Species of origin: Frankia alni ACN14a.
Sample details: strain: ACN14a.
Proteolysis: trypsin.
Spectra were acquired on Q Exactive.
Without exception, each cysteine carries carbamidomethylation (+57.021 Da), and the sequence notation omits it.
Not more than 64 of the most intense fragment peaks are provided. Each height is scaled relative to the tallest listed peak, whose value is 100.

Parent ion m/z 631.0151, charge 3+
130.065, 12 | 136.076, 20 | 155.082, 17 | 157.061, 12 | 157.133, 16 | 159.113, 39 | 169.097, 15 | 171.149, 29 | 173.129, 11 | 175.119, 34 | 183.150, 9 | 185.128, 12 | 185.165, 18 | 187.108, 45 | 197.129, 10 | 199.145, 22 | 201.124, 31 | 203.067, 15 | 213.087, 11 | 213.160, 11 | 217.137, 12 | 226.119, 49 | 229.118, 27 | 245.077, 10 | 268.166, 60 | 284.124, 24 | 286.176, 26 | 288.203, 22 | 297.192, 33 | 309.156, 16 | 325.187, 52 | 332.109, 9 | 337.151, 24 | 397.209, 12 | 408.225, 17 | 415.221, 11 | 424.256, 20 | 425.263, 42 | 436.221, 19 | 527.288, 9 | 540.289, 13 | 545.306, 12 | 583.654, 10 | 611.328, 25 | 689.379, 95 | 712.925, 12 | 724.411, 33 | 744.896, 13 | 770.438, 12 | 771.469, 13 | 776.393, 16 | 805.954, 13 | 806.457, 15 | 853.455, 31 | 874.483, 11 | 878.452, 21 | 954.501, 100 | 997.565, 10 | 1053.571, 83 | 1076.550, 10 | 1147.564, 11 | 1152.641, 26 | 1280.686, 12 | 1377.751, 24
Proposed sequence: VSVVEPGAVVTELADHLR (very strong, 99%)
Share of listed intensity explained: 68% | Backbone bonds with an ion: 12 of 17 | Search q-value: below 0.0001 | Protein match: Clavaldehyde dehydrogenase (cad, Q0RGK7) | Protein's organism: Frankia alni | Precursor neutral mass: 1890.023 Da | Stretches of unproven order: V1-S2, V4-E5, P6-A8, L13-A14
Identified fragments: 155.082 = internal PG | 157.133 = internal LA-CO | 159.113 = a2 | 169.097 = b2-H2O | 171.149 = internal VV-CO | 173.129 = internal VT-CO | 175.119 = y1 | 185.128 = internal LA | 187.108 = b2 | 199.145 = internal VV | 201.124 = internal VT | 226.119 = internal PGA | 229.118 = internal VE | 268.166 = b3-H2O | 284.124 = internal EPG | 286.176 = b3 | 288.203 = y2 | 325.187 = internal PGAV | 415.221 = internal SVVE | 424.256 = internal PGAVV | 425.263 = y3 | 527.288 = y9 2+ | 540.289 = y4 | 689.379 = y13 2+ | 724.411 = y6 | 744.896 = y14-H2O 2+ | 853.455 = y7 | 954.501 = y8 | 1053.571 = y9 | 1152.641 = y10 | 1377.751 = y13